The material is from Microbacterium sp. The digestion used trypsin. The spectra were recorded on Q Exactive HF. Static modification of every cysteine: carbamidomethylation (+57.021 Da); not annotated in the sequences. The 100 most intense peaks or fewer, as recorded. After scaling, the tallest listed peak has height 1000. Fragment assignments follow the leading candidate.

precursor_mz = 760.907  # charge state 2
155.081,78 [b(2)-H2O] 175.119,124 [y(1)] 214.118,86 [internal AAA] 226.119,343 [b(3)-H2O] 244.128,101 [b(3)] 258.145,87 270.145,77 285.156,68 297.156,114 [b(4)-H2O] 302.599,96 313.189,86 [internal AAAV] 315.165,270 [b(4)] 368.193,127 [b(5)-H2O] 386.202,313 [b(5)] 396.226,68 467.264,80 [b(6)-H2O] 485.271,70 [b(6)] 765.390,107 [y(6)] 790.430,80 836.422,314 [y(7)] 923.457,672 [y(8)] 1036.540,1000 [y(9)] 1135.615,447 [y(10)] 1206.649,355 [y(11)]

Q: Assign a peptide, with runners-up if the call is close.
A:
1) ATAAAVLSANYIAER	99%